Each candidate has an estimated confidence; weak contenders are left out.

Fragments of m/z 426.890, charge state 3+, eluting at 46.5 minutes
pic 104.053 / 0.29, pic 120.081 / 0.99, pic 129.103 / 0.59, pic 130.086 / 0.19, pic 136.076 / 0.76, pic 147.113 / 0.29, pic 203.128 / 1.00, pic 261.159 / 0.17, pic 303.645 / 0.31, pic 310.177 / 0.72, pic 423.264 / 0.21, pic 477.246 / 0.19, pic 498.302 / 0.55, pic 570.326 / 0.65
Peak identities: immonium F (120.081); immonium Y (136.076); y2 (310.177); y4 (570.326); y1-H2O (129.103); y1 (147.113); immonium M (104.053); y3 (423.264); y1-NH3 (130.086); b5 (477.246); internal FL (261.159)
First choice: KGYAGTMFLYK [almost certain, 99%]
Calculated monoisotopic mass: 1277.6478 Da | Explained intensity: 73%

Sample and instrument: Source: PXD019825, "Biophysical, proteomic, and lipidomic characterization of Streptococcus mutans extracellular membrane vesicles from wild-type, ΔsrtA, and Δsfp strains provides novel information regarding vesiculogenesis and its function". Sample source (organism): Streptococcus mutans serotype C. Recorded for this sample: material: cytoplasmic membrane; medium: Terleckyj defined medium; genotype: sfp deletion. Protein cleavage by trypsin. The instrument used was Q Exactive HF.